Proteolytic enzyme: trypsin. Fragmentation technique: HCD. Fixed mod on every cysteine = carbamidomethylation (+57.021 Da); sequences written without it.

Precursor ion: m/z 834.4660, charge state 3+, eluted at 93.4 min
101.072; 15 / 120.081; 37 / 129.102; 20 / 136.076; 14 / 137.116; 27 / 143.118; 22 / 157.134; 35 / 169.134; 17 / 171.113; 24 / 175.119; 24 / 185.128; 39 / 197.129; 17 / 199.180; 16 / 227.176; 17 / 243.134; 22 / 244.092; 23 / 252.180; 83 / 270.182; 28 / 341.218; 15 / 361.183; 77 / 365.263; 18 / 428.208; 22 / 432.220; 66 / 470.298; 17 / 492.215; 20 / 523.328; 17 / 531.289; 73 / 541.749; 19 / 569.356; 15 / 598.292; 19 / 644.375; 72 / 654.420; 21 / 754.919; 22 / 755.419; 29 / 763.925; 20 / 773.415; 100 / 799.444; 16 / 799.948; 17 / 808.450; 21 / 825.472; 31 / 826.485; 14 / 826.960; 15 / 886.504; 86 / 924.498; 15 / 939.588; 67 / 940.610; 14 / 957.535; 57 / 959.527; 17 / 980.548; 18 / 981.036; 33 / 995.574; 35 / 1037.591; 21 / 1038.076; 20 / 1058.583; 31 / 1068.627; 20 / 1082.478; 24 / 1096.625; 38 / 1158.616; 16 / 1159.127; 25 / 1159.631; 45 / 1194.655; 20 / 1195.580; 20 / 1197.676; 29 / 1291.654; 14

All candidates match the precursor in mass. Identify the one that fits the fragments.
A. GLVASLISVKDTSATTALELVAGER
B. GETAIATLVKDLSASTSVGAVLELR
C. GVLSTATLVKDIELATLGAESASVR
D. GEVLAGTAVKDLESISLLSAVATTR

A (GLVASLISVKDTSATTALELVAGER).

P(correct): 99%
Peak identities: 773.415 -> y7+, 886.504 -> y8+, 361.183 -> y3+, 531.289 -> y5+, 644.375 -> y6+, 432.220 -> y4+, 957.535 -> y9+, 1159.631 -> y11+, 185.128 -> int. AL, 157.134 -> int. AL-CO, 981.036 -> y19++, 1058.583 -> y10+, 270.182 -> b3+, 175.119 -> y1+, 171.113 -> b2+, 243.134 -> int. LE, 143.118 -> a2+, 808.450 -> b17++, 654.420 -> b7+, 763.925 -> b16-H2O++, 523.328 -> b6-H2O+, 227.176 -> int. LI, 799.948 -> b17-H2O++ M+1, 199.180 -> int. LI-CO, 799.444 -> b17-H2O++, 924.498 -> y18++, 341.218 -> b4+